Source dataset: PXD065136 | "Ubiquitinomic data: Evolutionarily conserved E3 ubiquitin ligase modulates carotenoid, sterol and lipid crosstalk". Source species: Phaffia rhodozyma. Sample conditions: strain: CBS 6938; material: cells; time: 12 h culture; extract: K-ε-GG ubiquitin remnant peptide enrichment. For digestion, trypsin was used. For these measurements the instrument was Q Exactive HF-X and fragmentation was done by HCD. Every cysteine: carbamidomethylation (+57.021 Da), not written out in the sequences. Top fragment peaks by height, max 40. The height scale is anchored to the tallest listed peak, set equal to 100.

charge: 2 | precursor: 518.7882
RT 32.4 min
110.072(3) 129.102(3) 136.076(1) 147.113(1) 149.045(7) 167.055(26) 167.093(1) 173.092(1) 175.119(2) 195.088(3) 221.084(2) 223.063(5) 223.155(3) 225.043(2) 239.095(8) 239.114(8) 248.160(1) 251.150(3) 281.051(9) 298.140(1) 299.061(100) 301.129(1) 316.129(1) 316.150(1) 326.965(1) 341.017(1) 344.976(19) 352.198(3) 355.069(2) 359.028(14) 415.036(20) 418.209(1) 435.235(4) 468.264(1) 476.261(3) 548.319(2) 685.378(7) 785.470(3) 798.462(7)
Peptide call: THLHIPYR
Match probability: 90%
Modified residues: none; Elemental formula: C48H73N15O11; Precursor mass error: +0.4 ppm; Intensity explained: 14%; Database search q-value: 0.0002; Taxon: Phaffia rhodozyma; Precursor neutral mass: 1035.562 Da
Interpreted peaks:
239.114,b2
685.378,y5
798.462,y6
435.235,y3
352.198,b3
110.072,imm. H
548.319,y4
175.119,y1
468.264,y7^2
418.209,y3-NH3
136.076,imm. Y